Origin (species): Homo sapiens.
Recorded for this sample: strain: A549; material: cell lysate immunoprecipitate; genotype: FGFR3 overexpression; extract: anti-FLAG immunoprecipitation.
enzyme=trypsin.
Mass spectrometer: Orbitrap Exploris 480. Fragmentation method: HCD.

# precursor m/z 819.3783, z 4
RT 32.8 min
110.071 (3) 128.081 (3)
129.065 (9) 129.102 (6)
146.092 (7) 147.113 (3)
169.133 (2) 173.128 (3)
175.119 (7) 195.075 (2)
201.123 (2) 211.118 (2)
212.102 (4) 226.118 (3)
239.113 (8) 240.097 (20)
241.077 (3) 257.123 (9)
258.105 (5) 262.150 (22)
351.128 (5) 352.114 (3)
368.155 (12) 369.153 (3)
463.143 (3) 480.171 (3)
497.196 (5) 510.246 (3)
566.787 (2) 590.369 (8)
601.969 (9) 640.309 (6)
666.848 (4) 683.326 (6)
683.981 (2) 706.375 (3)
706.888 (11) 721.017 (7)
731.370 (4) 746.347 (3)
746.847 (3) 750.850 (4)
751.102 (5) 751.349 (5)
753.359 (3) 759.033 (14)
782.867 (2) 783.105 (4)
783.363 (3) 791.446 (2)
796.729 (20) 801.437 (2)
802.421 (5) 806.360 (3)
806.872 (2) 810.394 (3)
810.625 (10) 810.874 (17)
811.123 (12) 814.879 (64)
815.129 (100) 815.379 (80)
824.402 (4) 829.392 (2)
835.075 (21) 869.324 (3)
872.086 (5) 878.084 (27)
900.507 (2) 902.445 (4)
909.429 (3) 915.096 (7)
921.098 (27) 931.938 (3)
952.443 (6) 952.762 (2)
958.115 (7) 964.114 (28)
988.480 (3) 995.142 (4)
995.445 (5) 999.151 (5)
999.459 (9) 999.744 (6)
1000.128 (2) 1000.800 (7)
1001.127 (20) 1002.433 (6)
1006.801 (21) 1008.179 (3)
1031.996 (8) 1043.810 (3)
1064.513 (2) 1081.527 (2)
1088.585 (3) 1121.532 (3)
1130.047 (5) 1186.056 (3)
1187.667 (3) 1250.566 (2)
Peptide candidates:
1) QQQEEEDLNLEDRGEETVLGGGTREAESR (confidence 0.99)
Mods: none | Chemical formula: C130H212N42O57 | Monoisotopic mass: 3273.4981 Da | Error: -4.3 ppm | Intensity explained: 63% | Bond coverage: 18 of 28 | Protein's organism: Homo sapiens | Neutral mass: 3273.484 Da | Order taken from the database: G14-E15, T17-V18, G20-E27
Identified fragments:
- y1, 175.12
- y2, 262.15
- y10^2+, 510.25
- y11^2+, 566.79
- y13^2+, 666.85
- y14^2+, 731.37
- y16^2+, 824.40
- y17^2+, 902.45
- y17^3+, 601.97
- y18^3+, 640.31
- y19^3+, 683.33
- y20^3+, 721.02
- y21^3+, 759.03
- y22^3+, 796.73
- y23^3+, 835.08
- y24^3+, 878.08
- y25^3+, 921.10
- y26^3+, 964.11
- y27^3+, 1006.80
- b2, 257.12
- b2-H2O, 239.11
- b2-NH3, 240.10
- b3-NH3, 368.16
- b4-NH3, 497.20
- b7-H2O, 869.32
- p-H2O^4+, 814.88
- p-NH3^4+, 815.13
- TV-CO internal, 173.13
- TV internal, 201.12
- p-NH3^4+ isotope, 815.38